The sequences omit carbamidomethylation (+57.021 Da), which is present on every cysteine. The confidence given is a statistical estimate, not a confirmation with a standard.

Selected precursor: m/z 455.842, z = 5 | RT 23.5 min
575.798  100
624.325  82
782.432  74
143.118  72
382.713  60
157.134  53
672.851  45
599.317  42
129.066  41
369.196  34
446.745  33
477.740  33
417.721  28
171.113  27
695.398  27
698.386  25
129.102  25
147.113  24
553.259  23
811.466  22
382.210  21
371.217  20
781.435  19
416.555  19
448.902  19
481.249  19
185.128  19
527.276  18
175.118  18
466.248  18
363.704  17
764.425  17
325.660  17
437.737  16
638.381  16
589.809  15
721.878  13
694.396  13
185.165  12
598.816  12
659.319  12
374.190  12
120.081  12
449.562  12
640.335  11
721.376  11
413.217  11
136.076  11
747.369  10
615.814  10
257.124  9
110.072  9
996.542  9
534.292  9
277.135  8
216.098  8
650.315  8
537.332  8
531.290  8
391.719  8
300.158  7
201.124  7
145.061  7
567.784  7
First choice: ALDDKPPPPPPPVGNRPSMHR [0.99]
Monoisotopic mass: 2274.1692 Da | Intensity explained: 39% | Backbone bonds with an ion: 11 of 20 | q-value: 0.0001 | Measured neutral mass: 2274.174 Da | Order not fixed by the main ion series: A1-L2, D4-P6, G14-H20
Marked peaks:
immonium H	110.072
a2	157.134
y1	175.118
b2	185.128
b3	300.158
b7^2	369.196
y11^3	416.555
b8^2	417.721
y12^3	448.902
b9^2	466.248
y8^2	477.740
y13^3	481.249
y9^2	527.276
y10^2	575.798
y11-NH3^2	615.814
y11^2	624.325
b6	640.335
y12^2	672.851
y13^2	721.376
y13^2+i	721.878

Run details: The biological source of the sample is Mus musculus. The study asks how loss of TNFα in muscle affects myoblast differentiation and which proteins in the TNFα pathway change. Primary myoblasts from floxed control and TNFα conditional knockout mice were differentiated for 2 days, and their nuclear and cytoplasmic proteins were profiled separately. Peptides were generated by digestion with trypsin. Mass spectrometer: Orbitrap Exploris 480. Fragmentation method: HCD.